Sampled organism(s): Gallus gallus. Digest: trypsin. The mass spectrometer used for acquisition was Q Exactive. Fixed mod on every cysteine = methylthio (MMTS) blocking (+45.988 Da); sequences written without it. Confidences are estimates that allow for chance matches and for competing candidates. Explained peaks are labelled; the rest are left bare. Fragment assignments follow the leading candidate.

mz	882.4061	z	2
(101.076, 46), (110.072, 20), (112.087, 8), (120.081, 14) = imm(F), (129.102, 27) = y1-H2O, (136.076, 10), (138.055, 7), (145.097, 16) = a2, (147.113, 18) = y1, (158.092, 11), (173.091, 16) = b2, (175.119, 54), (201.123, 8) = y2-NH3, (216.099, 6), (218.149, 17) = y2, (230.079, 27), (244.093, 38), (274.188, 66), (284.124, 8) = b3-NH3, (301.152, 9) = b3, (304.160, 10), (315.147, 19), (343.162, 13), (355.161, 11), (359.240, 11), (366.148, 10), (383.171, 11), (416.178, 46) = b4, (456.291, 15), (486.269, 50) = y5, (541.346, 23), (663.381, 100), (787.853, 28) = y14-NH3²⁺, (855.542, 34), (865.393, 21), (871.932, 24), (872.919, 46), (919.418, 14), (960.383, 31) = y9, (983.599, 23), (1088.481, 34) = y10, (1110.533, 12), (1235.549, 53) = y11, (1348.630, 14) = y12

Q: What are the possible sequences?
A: TAQDIFKDDEDGPNAK
How sure: very strong

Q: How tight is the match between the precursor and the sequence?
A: Computed m/z 882.4078, giving -1.9 ppm error.

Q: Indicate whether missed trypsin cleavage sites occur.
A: 1, located after K7.

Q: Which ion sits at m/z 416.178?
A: The peak at m/z 416.178 is b4: the first 4 residues (TAQD), charge 1+.

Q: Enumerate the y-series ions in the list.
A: y1, y2, y5, y9, y10, y11 and y12.